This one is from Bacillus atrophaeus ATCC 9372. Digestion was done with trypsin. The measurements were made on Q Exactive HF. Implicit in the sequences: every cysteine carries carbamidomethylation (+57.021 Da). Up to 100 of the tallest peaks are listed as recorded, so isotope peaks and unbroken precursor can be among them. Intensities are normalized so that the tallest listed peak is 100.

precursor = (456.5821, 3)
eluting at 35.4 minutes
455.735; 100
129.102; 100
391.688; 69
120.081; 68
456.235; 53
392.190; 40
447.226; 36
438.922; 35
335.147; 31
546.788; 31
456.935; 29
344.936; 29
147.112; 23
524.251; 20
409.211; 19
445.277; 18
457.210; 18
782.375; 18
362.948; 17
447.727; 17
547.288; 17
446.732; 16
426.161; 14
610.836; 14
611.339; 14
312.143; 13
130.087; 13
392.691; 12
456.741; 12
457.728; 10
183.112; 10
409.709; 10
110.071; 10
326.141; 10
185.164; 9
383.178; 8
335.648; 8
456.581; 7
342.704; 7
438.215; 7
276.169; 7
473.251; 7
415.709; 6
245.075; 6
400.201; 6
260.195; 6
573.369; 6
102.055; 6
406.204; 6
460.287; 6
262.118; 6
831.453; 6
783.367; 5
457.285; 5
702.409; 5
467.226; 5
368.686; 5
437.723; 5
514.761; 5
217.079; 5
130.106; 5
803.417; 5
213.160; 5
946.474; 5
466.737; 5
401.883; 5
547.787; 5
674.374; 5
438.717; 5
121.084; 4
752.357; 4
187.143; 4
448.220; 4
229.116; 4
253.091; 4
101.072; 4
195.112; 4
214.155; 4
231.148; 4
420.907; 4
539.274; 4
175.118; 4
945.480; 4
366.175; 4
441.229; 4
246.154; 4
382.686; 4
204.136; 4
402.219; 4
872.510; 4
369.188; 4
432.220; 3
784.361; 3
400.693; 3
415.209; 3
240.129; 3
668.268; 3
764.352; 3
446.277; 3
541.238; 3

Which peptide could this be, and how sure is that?
FKFNEEKGQLK
Est. probability: 0.99

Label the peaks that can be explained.
101.07 = imm. Q | 102.06 = imm. E | 120.08 = imm. F | 121.08 = imm. F M+1 | 129.10 = y1-H2O | 130.09 = y1-NH3 | 130.11 = y1-H2O M+1 | 147.11 = y1 | 260.20 = y2 | 276.17 = b2 | 342.70 = y6-H2O²⁺ | 406.20 = b3-NH3 | 445.28 = y4 | 446.28 = y4 M+1 | 456.58 = precursor³⁺ | 473.25 = y8²⁺ | 546.79 = y9²⁺ | 547.29 = y9²⁺ M+1 | 547.79 = y9²⁺ M+2 | 573.37 = y5 | 610.84 = y10²⁺ | 611.34 = y10²⁺ M+1 | 702.41 = y6 | 831.45 = y7

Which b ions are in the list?
b2.

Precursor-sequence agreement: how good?
The expected m/z is 456.5821, making the error 0.0 ppm.

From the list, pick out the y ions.
y1, y2, y4, y5, y6, y7, y8, y9 and y10.